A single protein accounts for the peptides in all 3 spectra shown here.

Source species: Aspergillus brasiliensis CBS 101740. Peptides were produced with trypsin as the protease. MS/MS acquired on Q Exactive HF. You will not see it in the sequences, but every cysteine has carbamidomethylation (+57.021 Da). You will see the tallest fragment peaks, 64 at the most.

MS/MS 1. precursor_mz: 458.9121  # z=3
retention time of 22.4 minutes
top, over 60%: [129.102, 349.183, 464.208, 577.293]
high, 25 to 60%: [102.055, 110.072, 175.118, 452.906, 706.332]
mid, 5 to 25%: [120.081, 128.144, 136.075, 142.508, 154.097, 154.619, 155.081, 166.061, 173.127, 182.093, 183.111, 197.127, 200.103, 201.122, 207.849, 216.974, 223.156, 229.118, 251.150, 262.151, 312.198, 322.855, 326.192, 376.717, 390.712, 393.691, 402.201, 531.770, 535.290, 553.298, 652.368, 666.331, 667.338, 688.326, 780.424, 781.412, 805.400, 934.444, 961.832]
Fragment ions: 464.208 -> y_4; 349.183 -> y_3; 577.293 -> y_5; 175.118 -> y_1; 706.332 -> y_6; 102.055 -> immonium E; 452.906 -> precursor-18^3+; 553.298 -> b_5-17; 652.368 -> b_6-17; 182.093 -> b_2-18; 934.444 -> y_8; 688.326 -> y_6-18; 780.424 -> b_7-18; 201.122 -> EV-28 internal; 781.412 -> b_7-17; 805.400 -> y_7; 262.151 -> y_2; 390.712 -> b_7-18^2+; 531.770 -> y_9^2+; 229.118 -> EV internal; 326.192 -> b_6-18^2+; 200.103 -> b_2
Assignment: QALKEVELDSSR, probability 99%

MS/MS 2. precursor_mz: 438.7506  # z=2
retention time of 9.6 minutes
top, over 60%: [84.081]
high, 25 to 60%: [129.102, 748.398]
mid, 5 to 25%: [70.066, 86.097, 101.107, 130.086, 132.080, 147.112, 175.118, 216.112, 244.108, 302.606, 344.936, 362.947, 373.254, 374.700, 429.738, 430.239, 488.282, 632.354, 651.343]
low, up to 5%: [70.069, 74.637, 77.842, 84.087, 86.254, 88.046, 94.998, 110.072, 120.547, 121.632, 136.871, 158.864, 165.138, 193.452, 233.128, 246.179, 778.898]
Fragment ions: 84.081 -> immonium K-17; 748.398 -> y_6; 70.066 -> immonium P; 651.343 -> y_5; 175.118 -> y_1; 488.282 -> y_4; 373.254 -> y_3; 374.700 -> y_6^2+; 430.239 -> precursor-17^2+; 101.107 -> a_1; 429.738 -> precursor-18^2+
Assignment: KPYDVVR, probability 99%

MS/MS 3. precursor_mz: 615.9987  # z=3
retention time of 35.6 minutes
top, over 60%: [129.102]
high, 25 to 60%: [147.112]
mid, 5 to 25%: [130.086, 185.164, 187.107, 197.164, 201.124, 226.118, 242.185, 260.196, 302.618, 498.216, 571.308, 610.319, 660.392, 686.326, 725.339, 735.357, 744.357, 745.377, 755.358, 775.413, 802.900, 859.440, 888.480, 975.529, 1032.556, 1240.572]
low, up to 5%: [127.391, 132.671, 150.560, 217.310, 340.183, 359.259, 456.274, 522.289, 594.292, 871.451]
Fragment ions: 129.102 -> y_1-18; 147.112 -> y_1; 1032.556 -> y_10; 260.196 -> y_2; 775.413 -> y_7; 130.086 -> y_1-17; 802.900 -> y_15^2+; 686.326 -> b_6; 242.185 -> b_2; 735.357 -> b_14-18^2+; 859.440 -> y_16^2+; 744.357 -> b_14^2+; 610.319 -> precursor-17^3+; 660.392 -> y_6; 745.377 -> y_14^2+; 975.529 -> y_9; 571.308 -> b_5; 201.124 -> SL internal; 888.480 -> y_8; 871.451 -> b_8; 456.274 -> b_4; 340.183 -> b_3-17; 359.259 -> y_3
Assignment: KLDVDDKGSLDEATVIK, probability 99%

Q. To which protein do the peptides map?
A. Fimbrin (ASPBRDRAFT_59044, A0A1L9U7G7).

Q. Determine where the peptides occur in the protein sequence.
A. KLDVDDKGSLDEATVIK (30-46), KPYDVVR (54-60), QALKEVELDSSR (61-72).

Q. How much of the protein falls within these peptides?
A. Coverage: 36 of 647 residues, 6%.